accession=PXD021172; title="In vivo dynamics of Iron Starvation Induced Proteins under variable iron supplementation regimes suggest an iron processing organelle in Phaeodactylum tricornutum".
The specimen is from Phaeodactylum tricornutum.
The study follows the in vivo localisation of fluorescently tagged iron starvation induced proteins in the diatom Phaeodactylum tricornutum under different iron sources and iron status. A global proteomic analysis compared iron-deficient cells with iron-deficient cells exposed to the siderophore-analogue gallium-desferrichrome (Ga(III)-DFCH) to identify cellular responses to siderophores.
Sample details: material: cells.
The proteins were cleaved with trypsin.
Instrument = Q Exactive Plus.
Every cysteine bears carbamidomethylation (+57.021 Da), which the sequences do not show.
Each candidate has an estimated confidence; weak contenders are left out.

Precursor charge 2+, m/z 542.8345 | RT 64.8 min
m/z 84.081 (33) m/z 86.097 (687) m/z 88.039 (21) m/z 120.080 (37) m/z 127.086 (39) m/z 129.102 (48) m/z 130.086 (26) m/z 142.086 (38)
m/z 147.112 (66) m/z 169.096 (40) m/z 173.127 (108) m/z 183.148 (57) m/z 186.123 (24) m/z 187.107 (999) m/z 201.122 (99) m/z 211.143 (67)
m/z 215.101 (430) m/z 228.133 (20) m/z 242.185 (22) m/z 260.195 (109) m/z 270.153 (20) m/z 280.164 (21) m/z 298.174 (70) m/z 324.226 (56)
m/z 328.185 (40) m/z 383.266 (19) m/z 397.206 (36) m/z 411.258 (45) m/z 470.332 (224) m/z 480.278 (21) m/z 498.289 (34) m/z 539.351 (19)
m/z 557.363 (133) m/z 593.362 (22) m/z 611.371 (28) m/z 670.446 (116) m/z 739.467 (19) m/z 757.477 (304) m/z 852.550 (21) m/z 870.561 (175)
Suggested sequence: DVLSLSPILK 99%
Chemical formula: C50H89N11O15
Error: +0.4 ppm
Matched intensity: 92%
Bond coverage: 7 of 9
From protein: Uncharacterized protein (PHATR_43934, B5Y4T6)
Location: 113-122
Stretches of unproven order: D1-V2, P7-I8
Peaks accounted for:
187.107  a2
86.097  immonium L/I
215.101  b2
757.477  y7
470.332  y4
870.561  y8
557.363  y5
670.446  y6
260.195  y2
173.127  internal LS-CO
201.122  internal LS
298.174  internal LSP
211.143  internal PI
147.112  y1
183.148  internal PI-CO
324.226  internal PIL
129.102  y1-H2O
411.258  internal LSPI
328.185  b3
397.206  b4-H2O
84.081  immonium K-NH3
130.086  y1-NH3
242.185  y2-H2O
280.164  internal LSP-H2O
852.550  y8-H2O
88.039  a1
739.467  y7-H2O
539.351  y5-H2O